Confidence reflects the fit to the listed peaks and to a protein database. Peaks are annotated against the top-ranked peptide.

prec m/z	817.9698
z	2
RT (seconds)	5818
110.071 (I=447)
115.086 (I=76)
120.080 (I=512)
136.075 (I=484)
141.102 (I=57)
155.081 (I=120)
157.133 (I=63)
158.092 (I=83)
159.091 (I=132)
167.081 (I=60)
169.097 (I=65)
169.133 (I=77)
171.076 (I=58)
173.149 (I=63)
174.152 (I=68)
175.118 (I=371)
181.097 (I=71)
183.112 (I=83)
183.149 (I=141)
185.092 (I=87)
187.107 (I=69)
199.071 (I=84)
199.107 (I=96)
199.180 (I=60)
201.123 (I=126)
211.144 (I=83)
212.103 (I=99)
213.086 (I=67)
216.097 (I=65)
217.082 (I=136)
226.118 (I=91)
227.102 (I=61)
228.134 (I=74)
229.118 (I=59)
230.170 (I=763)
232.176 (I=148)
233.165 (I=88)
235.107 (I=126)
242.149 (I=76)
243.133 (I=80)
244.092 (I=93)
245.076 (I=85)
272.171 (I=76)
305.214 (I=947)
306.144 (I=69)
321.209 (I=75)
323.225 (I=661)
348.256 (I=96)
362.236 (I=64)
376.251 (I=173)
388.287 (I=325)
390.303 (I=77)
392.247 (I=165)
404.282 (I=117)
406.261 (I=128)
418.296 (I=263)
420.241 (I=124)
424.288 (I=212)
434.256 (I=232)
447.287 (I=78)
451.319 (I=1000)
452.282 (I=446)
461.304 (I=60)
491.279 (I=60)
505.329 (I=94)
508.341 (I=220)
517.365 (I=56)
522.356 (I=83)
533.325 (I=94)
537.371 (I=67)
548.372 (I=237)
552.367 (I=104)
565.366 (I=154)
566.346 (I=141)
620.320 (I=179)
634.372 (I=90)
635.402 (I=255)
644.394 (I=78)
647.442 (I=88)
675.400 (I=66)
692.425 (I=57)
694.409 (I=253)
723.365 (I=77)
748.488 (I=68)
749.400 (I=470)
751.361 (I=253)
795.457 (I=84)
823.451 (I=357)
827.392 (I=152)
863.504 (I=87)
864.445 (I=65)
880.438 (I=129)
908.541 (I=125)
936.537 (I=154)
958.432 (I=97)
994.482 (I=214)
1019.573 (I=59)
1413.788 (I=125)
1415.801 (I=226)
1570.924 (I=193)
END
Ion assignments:
  451.319 y_1
  305.214 tag ion
  120.080 Imm-F
  452.282 b_1
  823.451 b_4
  635.402 y_3-CH4SO
  694.409 b_3
  424.288 a_1
  936.537 b_5
  565.366 b_2
  908.541 a_5
  552.367 y_2
  795.457 y_4-NH3
  748.488 y_4-CH4SO
  537.371 a_2
  1019.573 b_6-CH4SO
Matches:
1) (tmtpro)-FLEEIM(ox)TK(tmtpro) (prob. 0.99)
PTMs: a TMTpro tag on the N-terminus, oxidation on M6 and a TMTpro tag on K8; Formula: C62[13C]14H125N11[15N]4O21S; Precursor error: +0.3 ppm; Organism: Mus musculus; Order not fixed by the main ion series: none

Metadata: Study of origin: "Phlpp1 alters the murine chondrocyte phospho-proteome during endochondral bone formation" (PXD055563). Sampled organism(s): Mus musculus. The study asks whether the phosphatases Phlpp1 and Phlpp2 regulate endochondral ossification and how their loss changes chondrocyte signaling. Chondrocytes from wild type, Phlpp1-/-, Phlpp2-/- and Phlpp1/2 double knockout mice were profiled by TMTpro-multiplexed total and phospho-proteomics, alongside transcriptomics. Sample conditions: material: chondrocytes; extract: total protein (unenriched); fraction: 09. Enzymatic digestion was performed using trypsin. Instrument for these spectra: Orbitrap Fusion Lumos.